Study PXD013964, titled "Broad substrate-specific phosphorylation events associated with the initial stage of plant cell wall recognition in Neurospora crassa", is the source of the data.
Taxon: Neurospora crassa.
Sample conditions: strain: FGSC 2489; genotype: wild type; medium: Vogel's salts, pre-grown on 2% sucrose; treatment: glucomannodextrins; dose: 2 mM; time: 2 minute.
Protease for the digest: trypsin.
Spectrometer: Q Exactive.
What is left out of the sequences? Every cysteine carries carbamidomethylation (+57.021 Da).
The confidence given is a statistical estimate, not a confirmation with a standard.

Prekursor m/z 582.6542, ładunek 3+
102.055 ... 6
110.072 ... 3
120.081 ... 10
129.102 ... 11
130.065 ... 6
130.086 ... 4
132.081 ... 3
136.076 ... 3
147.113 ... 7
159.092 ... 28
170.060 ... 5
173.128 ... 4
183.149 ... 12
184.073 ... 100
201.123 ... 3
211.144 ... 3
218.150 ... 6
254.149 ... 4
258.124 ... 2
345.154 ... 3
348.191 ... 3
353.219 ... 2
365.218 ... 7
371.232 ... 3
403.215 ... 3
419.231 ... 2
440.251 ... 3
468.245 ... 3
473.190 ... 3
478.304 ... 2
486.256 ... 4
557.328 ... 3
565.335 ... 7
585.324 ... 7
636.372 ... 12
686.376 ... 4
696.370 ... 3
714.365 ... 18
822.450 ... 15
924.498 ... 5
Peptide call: KIEDVEPIWASLFAK (firm)
Mods: none; Molecular formula: C83H128N18O23; Calculated mass: 1744.9400 Da; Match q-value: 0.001; From protein: Large ribosomal subunit protein P1 (NCU08960, Q7S796); Residues: 35-49; Neutral mass: 1744.941 Da; Specificity: one end was not made by the enzyme
Fragment annotation: 102.055 -> imm(E), 120.081 -> imm(F), 129.102 -> y1-H2O+, 130.086 -> y1-NH3+, 147.113 -> y1+, 159.092 -> imm(W), 183.149 -> int(PI-CO), 201.123 -> y2-NH3+, 211.144 -> int(PI), 218.150 -> y2+, 258.124 -> int(WA), 345.154 -> int(WAS), 348.191 -> y3-NH3+, 353.219 -> b3-H2O+, 365.218 -> y3+, 371.232 -> b3+, 403.215 -> y7-NH3++, 419.231 -> int(ASLF), 468.245 -> b4-H2O+, 473.190 -> int(EDVE), 478.304 -> y4+, 486.256 -> b4+, 557.328 -> a5+, 565.335 -> y5+, 585.324 -> b5+, 636.372 -> y6+, 686.376 -> a6+, 714.365 -> b6+, 822.450 -> y7+, 924.498 -> b8+